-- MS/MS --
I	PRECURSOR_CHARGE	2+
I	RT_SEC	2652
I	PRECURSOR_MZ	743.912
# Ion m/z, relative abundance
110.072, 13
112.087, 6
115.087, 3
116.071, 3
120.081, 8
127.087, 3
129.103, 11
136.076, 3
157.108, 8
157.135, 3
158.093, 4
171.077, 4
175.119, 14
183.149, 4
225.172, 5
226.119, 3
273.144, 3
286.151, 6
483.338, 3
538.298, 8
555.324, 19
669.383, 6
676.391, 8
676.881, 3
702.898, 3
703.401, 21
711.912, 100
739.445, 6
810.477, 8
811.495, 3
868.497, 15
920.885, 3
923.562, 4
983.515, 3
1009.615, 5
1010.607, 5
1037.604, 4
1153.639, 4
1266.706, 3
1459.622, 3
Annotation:
175.12 y1 +R
555.32 b5
739.45 b7 +LA
810.48 b8 +A
923.56 b9 +L
1037.60 b10 +N
157.11 y1-H2O
158.09 y1-NH3
286.15 y2-NH3
868.50 y8-CH4SO
1266.71 y12-CH4SO
538.30 b5-NH3
1009.62 a10
711.91 prec-CH4SO 2+
112.09 imm(R-NH3)
Peptide matches: {"RIGLDLAALNM(ox)QR": 0.99}
Mods: oxidation on M11 | Chemical formula: C62H111N21O19S | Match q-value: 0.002 | Precursor neutral mass: 1485.809 Da | Residues the ladder does not order: R1-D5, L6-A7, M11-Q12

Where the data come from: The sample originates from Rattus rattus. Experimental condition: material: limb bone; extract: acid-insoluble guanidine hydrochloride extract. Digested with trypsin. Analysis was carried out on Q Exactive HF.